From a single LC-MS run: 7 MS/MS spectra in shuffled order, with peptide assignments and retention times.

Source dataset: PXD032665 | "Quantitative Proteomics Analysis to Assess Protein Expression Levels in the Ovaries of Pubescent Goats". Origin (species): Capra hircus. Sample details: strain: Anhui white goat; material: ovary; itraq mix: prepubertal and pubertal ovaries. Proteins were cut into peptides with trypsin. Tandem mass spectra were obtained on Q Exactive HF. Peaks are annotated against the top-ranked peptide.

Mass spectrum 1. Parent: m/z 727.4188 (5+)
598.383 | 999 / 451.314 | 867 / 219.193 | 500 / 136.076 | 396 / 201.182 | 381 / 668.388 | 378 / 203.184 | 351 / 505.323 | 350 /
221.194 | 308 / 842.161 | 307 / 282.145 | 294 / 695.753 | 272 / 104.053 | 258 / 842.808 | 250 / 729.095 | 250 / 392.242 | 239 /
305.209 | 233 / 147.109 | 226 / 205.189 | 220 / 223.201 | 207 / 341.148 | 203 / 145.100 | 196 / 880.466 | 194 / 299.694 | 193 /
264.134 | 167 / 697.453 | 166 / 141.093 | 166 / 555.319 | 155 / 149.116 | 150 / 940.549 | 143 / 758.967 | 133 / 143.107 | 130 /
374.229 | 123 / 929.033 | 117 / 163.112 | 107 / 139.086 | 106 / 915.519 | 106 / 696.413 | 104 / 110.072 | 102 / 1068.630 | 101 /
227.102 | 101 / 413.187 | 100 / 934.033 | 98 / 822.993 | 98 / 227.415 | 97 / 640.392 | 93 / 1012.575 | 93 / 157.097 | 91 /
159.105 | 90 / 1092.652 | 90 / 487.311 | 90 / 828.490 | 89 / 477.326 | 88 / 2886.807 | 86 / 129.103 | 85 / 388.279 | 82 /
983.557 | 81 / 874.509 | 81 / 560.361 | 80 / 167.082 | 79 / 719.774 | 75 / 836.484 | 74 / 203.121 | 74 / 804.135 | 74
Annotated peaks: y1 = 451.31, y2 = 598.38, y2++ = 299.69, y3 = 697.45, y4 = 828.49, y5 = 915.52, y6 = 1012.58, y7++ = 555.32, b1 = 392.24, b2 = 505.32, b3 = 668.39, b5 = 880.47, b11+++ = 695.75, b12++ = 1092.65, b14+++ = 804.14, b16+++ = 874.51, b2-H2O = 487.31, a2 = 477.33, a3 = 640.39, PE internal = 227.10, PPS-H2O internal = 264.13, PPS internal = 282.15, imm M = 104.05, imm Y = 136.08, cleaved tag = 305.21
Putative peptide: (+304.21)-SLYPDGSK(+304.21)PVK(+304.21)VPENPPSMVFK(+304.21) (confidence 0.99)
Retention time: 42.8 min

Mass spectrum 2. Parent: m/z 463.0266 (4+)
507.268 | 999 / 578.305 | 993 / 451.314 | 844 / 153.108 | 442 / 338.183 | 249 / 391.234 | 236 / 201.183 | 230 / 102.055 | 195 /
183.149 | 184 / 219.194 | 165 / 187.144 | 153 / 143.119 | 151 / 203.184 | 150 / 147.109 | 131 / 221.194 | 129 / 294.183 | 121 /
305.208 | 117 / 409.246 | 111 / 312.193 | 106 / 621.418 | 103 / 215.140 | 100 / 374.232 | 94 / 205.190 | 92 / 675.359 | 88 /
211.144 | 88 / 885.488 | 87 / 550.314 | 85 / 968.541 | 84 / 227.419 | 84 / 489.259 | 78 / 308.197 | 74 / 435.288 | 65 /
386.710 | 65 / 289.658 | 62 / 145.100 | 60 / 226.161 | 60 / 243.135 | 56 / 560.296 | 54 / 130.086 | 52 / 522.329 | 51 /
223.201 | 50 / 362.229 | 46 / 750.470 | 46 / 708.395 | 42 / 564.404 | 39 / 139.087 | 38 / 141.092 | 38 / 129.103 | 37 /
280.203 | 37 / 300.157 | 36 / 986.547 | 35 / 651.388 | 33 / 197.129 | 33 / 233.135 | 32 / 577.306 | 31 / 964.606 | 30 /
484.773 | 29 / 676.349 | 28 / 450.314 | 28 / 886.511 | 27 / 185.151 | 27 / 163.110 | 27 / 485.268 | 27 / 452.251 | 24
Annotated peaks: y1 = 451.31, y1++ = 226.16, y2 = 564.40, y3 = 621.42, y4 = 750.47, y6 = 964.61, b2 = 507.27, b3 = 578.31, b4 = 675.36, b6 = 885.49, b7 = 986.55, b2-H2O = 489.26, b3-H2O = 560.30, b7-H2O = 968.54, a3 = 550.31, PL-CO internal = 183.15, LT-CO internal = 187.14, LT-H2O internal = 197.13, PL internal = 211.14, LT internal = 215.14, PPL internal = 308.20, PLT internal = 312.19, PPLT internal = 409.25, PPLTL internal = 522.33, imm E = 102.06, cleaved tag = 305.21
Putative peptide: (+304.21)-SDAPPLTLEGIK(+304.21) (confidence 0.99)
Retention time: 44.7 min

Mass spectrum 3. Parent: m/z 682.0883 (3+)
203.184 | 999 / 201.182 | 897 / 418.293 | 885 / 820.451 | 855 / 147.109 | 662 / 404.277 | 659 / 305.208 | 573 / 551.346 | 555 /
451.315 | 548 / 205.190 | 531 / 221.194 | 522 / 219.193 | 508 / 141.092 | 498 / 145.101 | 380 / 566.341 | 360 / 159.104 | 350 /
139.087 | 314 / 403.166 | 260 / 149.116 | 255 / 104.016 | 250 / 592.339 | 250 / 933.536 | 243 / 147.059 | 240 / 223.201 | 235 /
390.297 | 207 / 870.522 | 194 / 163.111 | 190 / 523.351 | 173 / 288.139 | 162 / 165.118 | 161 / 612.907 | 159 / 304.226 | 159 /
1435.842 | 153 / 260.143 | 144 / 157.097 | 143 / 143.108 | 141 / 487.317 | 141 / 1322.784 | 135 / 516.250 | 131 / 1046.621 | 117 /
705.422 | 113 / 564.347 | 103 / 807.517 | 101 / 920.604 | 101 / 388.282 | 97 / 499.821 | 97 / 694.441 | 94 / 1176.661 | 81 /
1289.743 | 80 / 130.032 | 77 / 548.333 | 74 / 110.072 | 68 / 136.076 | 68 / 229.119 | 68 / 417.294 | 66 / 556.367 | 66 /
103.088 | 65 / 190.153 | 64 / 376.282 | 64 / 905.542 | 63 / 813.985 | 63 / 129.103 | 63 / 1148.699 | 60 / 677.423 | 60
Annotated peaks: y1 = 451.32, y2 = 566.34, y3++ = 499.82, y4++ = 556.37, y5++ = 612.91, y8++ = 813.99, b1 = 418.29, b2 = 592.34, b3 = 705.42, b4 = 820.45, b5 = 933.54, b6 = 1046.62, y2-H2O = 548.33, a1 = 390.30, a2 = 564.35, a3 = 677.42, a5 = 905.54, cleaved tag = 305.21
Putative peptide: (+304.21)-IC(+71.04)LDILK(+304.21)DK(+304.21) (confidence 0.90)
Retention time: 45.0 min

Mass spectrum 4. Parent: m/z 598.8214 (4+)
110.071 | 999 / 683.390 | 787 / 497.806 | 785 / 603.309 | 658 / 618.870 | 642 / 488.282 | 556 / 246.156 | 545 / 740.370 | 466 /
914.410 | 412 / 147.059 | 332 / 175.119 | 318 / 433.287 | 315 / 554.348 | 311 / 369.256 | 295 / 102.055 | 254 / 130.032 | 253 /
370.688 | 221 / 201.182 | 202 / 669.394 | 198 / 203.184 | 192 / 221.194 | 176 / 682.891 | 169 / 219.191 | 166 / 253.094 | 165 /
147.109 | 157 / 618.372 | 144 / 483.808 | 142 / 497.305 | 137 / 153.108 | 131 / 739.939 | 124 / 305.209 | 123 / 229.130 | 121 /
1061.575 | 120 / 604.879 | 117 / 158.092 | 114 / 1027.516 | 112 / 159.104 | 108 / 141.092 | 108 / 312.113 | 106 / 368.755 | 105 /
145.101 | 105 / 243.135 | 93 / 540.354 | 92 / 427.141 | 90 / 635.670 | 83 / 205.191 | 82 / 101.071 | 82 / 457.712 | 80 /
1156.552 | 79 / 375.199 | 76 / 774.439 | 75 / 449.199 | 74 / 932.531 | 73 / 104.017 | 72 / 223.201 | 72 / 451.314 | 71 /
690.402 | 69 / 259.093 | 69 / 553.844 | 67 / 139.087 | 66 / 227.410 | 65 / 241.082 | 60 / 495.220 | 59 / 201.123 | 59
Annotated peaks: y1 = 175.12, y2 = 246.16, y3 = 375.20, y4 = 488.28, y5 = 603.31, y6 = 740.37, y6++ = 370.69, y7 = 914.41, y7++ = 457.71, y8 = 1027.52, y9 = 1156.55, b1++ = 369.26, b2++ = 433.29, b3++ = 497.81, b4++ = 554.35, b5++ = 618.87, b6++ = 683.39, b7++ = 739.94, b10+++ = 635.67, y1-NH3 = 158.09, y2-NH3 = 229.13, y7-NH3++ = 449.20, EE-H2O internal = 241.08, EL internal = 243.14, HD internal = 253.09, EE internal = 259.09, C(+71.04)H internal = 312.11, C(+71.04)HD internal = 427.14, HDLE internal = 495.22, imm Q = 101.07, imm E = 102.06, imm H = 110.07
Putative peptide: (+304.21)-K(+304.21)QELEEIC(+71.04)HDLEAR (confidence 0.90)
Retention time: 46.3 min

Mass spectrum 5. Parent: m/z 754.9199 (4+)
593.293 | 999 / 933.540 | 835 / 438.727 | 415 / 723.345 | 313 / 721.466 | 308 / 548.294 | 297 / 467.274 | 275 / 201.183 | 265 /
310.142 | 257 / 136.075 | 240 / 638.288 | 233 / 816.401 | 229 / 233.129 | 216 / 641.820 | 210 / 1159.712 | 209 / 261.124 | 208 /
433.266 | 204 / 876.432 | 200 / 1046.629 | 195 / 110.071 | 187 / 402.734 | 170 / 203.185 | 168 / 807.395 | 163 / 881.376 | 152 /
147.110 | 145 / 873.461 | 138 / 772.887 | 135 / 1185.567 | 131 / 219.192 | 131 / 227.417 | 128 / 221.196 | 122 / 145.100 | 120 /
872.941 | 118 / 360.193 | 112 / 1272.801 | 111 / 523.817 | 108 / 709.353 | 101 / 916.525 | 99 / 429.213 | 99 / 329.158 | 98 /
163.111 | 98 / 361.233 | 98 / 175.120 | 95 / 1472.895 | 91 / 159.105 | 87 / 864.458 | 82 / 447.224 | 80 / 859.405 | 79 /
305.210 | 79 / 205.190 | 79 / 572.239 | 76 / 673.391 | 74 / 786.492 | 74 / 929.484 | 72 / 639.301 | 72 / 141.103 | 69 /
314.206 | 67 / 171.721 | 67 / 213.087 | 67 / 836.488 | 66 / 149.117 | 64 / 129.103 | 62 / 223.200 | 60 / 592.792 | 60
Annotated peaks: y1 = 175.12, y3 = 721.47, y3++ = 361.23, y4 = 836.49, y5 = 933.54, y5++ = 467.27, y6 = 1046.63, y6++ = 523.82, y7 = 1159.71, y8 = 1272.80, y10 = 1472.90, y11++ = 786.49, b1 = 433.27, b2 = 548.29, b5 = 876.43, b5++ = 438.73, b8 = 1185.57, b8++ = 593.29, b9++ = 641.82, b10++ = 723.35, b11++ = 772.89, b12++ = 816.40, b13++ = 872.94, b14++ = 929.48, y5-NH3 = 916.53, b5-NH3 = 859.41, b12-H2O++ = 807.40, DP internal = 213.09, PY-CO internal = 233.13, PY internal = 261.12, DPP internal = 310.14, SLL internal = 314.21, N(+0.98)GR internal = 329.16, PYV internal = 360.19, PYVS internal = 447.22, PYVSLL internal = 673.39, imm Y = 136.08, cleaved tag = 305.21
Putative peptide: (+304.21)-QN(+0.98)GRDPPDPYVSLLLLPDK(+304.21)NR (confidence 0.98)
Retention time: 49.5 min

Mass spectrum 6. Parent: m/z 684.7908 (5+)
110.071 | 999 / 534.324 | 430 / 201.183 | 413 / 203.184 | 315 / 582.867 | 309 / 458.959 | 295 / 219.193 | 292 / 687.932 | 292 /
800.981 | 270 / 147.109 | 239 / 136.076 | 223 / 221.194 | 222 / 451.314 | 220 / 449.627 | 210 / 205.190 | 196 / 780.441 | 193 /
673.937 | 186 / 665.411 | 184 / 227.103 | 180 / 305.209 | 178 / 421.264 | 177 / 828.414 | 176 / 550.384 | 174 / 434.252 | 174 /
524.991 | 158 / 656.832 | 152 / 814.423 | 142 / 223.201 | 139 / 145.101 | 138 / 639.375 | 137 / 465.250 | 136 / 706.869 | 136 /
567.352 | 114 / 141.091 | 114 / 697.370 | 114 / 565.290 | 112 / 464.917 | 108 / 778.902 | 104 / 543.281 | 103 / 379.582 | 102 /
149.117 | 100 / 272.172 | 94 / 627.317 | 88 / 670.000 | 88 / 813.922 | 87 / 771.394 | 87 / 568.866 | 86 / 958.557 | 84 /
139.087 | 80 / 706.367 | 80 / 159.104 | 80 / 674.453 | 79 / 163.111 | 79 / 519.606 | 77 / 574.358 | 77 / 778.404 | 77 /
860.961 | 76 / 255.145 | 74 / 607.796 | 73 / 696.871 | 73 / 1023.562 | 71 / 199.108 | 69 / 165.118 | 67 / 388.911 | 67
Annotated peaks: y1 = 451.31, y2 = 550.38, y3 = 665.41, y4 = 780.44, y9++ = 860.96, b5++ = 582.87, b5+++ = 388.91, b6+++ = 421.26, b7++ = 687.93, b7+++ = 458.96, b9++ = 800.98, b9+++ = 534.32, b10+++ = 567.35, b12++ = 958.56, b12+++ = 639.38, b5-NH3++ = 574.36, imm Y = 136.08, cleaved tag = 305.21
Putative peptide: (+304.21)-RSPSK(+304.21)PLPEVTDEYK(+304.21)N(+0.98)DVK(+304.21) (confidence 0.98)
Retention time: 32.1 min

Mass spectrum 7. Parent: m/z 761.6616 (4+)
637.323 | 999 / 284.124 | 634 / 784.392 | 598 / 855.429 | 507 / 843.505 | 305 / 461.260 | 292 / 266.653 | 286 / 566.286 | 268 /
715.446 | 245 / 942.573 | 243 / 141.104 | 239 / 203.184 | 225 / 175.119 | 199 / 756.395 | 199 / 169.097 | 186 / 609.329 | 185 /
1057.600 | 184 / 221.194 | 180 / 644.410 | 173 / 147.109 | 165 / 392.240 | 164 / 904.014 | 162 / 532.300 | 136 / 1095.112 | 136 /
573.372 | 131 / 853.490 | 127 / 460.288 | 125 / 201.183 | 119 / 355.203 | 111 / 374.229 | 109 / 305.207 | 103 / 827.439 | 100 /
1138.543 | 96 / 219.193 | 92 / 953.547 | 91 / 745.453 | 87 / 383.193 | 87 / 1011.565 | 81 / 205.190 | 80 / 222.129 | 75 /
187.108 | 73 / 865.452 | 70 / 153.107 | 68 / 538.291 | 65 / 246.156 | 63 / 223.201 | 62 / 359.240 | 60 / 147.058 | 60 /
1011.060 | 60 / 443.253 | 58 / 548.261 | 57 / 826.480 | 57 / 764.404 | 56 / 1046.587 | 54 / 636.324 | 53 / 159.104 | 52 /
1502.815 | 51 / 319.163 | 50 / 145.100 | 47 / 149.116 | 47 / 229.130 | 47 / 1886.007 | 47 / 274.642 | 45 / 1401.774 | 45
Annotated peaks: y1 = 175.12, y2 = 246.16, y3 = 359.24, y4 = 460.29, y5 = 573.37, y6 = 644.41, y7 = 715.45, y8 = 843.51, y9 = 942.57, y10 = 1057.60, y11++ = 745.45, y13++ = 853.49, y14++ = 904.01, y15++ = 953.55, y16++ = 1011.06, y17++ = 1046.59, y18++ = 1095.11, b1 = 392.24, b2 = 566.29, b3 = 637.32, b4 = 784.39, b5 = 855.43, b8 = 1138.54, y2-NH3 = 229.13, y8-NH3 = 826.48, a2 = 538.29, a3 = 609.33, a5 = 827.44, AP-CO internal = 141.10, AP internal = 169.10, PAD internal = 284.12, PADV internal = 383.19, SEK(+304.21)D internal = 764.40, y16++ 13C = 1011.57
Putative peptide: (+304.21)-SC(+71.04)AFAPADVTSEK(+304.21)DVQAALTLAR (confidence 0.90)
Retention time: 50.7 min